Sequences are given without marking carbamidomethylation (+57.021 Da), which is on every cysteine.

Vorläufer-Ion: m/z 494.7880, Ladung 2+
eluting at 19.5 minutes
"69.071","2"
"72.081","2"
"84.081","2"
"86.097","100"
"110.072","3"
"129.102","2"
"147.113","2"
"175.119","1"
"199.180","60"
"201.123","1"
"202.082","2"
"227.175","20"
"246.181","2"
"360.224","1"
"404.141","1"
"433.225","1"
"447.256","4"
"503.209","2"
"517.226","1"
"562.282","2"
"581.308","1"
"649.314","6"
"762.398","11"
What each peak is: {"y1": 147.113, "y2": 246.181, "y3": 360.224, "y4": 447.256, "y5": 562.282, "y6": 649.314, "y7": 762.398, "b2": 227.175, "y1-H2O": 129.102, "a2": 199.180, "LS internal": 201.123, "SN internal": 202.082, "SDSN internal": 404.141, "immonium V": 72.081, "immonium K-NH3": 84.081, "immonium L/I": 86.097}
Putative peptide: IILSDSNVK, probability 99%
Elemental formula: C43H77N11O15
Precursor error: +1.4 ppm
Matched intensity: 95%
Source protein: Succinate--CoA ligase [ADP-forming] subunit beta (sucC, B6EHV6)
Position in protein: 304-312
Taxon: Aliivibrio salmonicida
Measured neutral mass: 987.561 Da

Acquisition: Species of origin: Aliivibrio salmonicida LFI1238. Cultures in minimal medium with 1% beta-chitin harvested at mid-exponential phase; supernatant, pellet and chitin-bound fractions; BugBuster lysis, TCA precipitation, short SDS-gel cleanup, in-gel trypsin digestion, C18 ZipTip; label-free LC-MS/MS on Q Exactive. Conditions of this sample: strain: LFI1238; medium: minimal medium with 1% beta-chitin as sole carbon source; time: mid-exponential phase. The proteins underwent trypsin digestion. The fragmentation method was HCD, and the measurements were made on Q Exactive.